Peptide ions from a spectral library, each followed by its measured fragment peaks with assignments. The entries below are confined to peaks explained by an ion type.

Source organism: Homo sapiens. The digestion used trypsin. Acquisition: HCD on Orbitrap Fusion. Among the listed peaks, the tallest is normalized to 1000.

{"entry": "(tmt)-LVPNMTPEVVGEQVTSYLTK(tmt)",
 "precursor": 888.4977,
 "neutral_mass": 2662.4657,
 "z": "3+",
 "ms2": [[101.071, 25, "immonium Q"], [187.071, 55, "int. GE"], [199.108, 53, "int. TP"], [227.103, 290, "int. PE"], [230.170, 114, "intact tag"], [240.097, 27, "int. EQ-H2O"], [258.108, 36, "int. EQ"], [286.139, 39, "int. VGE"], [297.120, 25, "int. GEQ-H2O"], [315.130, 92, "int. GEQ"], [326.171, 246, "int. PEV"], [328.150, 31, "int. TPE"], [343.254, 89, "b1"], [376.275, 288, "y1"], [414.198, 73, "int. VGEQ"], [414.328, 25, "a2"], [425.239, 62, "int. PEVV"], [442.322, 338, "b2"], [477.323, 454, "y2"], [482.262, 28, "int. PEVVG"], [590.408, 389, "y3"], [611.302, 49, "int. PEVVGE"], [653.419, 161, "b4"], [753.471, 310, "y4"], [756.463, 39, "a5"], [784.460, 231, "b5"], [840.503, 323, "y5"], [857.510, 51, "a6"], [867.496, 67, "b6-H2O"], [885.507, 1000, "b6"], [923.541, 42, "y6-H2O"], [941.551, 588, "y6"], [1040.619, 193, "y7"], [1111.602, 279, "b8"], [1168.674, 89, "y8"], [1182.676, 26, "a9"], [1210.669, 313, "b9"], [1297.721, 34, "y9"], [1309.739, 194, "b10"], [1354.741, 156, "y10"], [1366.762, 52, "b11"], [1453.812, 30, "y11"], [1454.815, 36, "y11 isotope"], [1495.800, 90, "b12"], [1623.859, 29, "b13"]]}
Chance of being right: 99%

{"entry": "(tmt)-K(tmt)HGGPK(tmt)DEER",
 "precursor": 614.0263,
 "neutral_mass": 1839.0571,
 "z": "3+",
 "ms2": [[175.119, 454, "y1"], [230.170, 233, "intact tag"], [304.161, 540, "y2"], [362.746, 96, "b2 2+"], [433.204, 687, "y3"], [558.796, 100, "y8 2+"], [587.428, 151, "b1"], [608.022, 599, "precursor-H2O 3+"], [608.352, 970, "precursor-NH3 3+"], [627.325, 123, "y9 2+"], [646.923, 60, "b6 2+"], [704.437, 1000, "b7 2+"], [724.490, 89, "b2"], [768.959, 664, "b8 2+"], [824.961, 61, "b9-NH3 2+"], [833.476, 437, "b9 2+"], [1059.564, 87, "y7"], [1116.584, 98, "y8"], [1253.635, 71, "y9"]]}
Chance of being right: 99%

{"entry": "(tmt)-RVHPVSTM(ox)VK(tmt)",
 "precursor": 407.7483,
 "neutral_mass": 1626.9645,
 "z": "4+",
 "ms2": [[110.071, 154, "immonium H"], [112.087, 50, "immonium R-NH3"], [230.170, 464, "intact tag"], [311.703, 191, "b3 2+"], [360.229, 131, "b4 2+"], [376.276, 1000, "y1"], [391.749, 82, "precursor-CH4SO 4+"], [392.000, 115, "precursor-CH4SO 4+ isotope"], [401.249, 59, "b5-NH3 2+"], [409.763, 320, "b5 2+"], [444.274, 343, "b6-H2O 2+"], [453.280, 283, "b6 2+"], [457.333, 60, "y2-H2O"], [475.344, 560, "y2"], [494.798, 637, "b7-H2O 2+"], [503.804, 194, "b7 2+"], [605.372, 65, "b3-NH3"], [622.400, 144, "b3"]]}
Chance of being right: 99%

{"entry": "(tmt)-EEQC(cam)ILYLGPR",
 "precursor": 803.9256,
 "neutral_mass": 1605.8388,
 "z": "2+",
 "ms2": [[112.087, 73, "immonium R-NH3"], [136.076, 290, "immonium Y"], [158.092, 76, "y1-NH3"], [175.119, 171, "y1"], [230.170, 1000, "intact tag"], [255.145, 365, "y2-NH3"], [272.172, 133, "y2"], [312.167, 629, "y3-NH3"], [329.193, 260, "y3"], [331.218, 298, "a1"], [359.213, 498, "b1"], [425.251, 147, "y4-NH3"], [442.278, 146, "y4"], [460.261, 132, "a2"], [488.256, 418, "b2"], [588.318, 144, "a3"], [605.342, 176, "y5"], [616.315, 276, "b3"], [718.426, 238, "y6"], [748.349, 149, "a4"], [776.345, 576, "b4"], [794.921, 157, "precursor-H2O 2+"], [795.421, 378, "precursor-NH3 2+"], [831.510, 156, "y7"], [861.432, 147, "a5"], [889.430, 744, "b5"], [974.518, 89, "y8-NH3"], [991.542, 249, "y8"], [1002.514, 964, "b6"], [1119.599, 479, "y9"], [1165.577, 622, "b7"], [1248.642, 459, "y10"], [1278.657, 256, "b8"], [1335.683, 148, "b9"]]}
Chance of being right: 99%